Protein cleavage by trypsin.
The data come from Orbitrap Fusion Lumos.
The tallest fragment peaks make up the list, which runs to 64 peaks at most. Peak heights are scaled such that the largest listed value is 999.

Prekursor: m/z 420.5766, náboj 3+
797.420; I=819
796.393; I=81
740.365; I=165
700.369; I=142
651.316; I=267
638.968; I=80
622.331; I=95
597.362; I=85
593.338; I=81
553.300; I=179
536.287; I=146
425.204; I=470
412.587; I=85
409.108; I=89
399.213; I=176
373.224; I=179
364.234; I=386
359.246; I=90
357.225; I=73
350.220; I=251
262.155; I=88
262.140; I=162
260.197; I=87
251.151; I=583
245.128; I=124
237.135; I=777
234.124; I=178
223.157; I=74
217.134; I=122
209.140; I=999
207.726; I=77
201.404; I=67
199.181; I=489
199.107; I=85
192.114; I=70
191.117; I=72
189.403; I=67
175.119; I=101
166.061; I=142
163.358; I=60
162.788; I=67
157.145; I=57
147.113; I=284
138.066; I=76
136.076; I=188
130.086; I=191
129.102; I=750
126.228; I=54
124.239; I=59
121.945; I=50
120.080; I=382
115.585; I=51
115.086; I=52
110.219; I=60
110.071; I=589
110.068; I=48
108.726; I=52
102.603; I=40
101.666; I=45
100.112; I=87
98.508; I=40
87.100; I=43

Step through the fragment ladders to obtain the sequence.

Precursor (3+) at m/z 420.5766: neutral mass 1258.708 Da.

Reading the y ions from the C-terminus, with water plus a proton (19.018) as the start:
y1 147.113: +128.095 = K
y2 262.140: +115.027 = D
y3 425.204: +163.064 = Y
y4 553.300: +128.096 = K
y5 700.369: +147.069 = F
y6 797.420: +97.051 = P
Between the last y ion and the whole peptide (MH+): 462.30 = an unresolved gap

These steps get as far as (462.30 Da)PFKYDK, leaving the gaps open.

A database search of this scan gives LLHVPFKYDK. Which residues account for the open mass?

Gap 462.30 -> LLHV (462.295)
Total: 1258.707 Da calculated, 1258.708 Da from the precursor.

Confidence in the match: 95%
Alternative assignments: LHLVPFKYDK 5%
Peak identities, taking the likeliest candidate: {"110.071": "imm. H", "120.080": "imm. F", "129.102": "y1-H2O", "130.086": "y1-NH3", "136.076": "imm. Y", "147.113": "y1", "199.181": "a2", "262.140": "y2", "350.220": "internal LHV", "364.234": "b3", "373.224": "internal PFK", "399.213": "y6^2", "425.204": "y3", "536.287": "internal PFKY", "553.300": "y4", "651.316": "internal PFKYD", "700.369": "y5", "797.420": "y6"}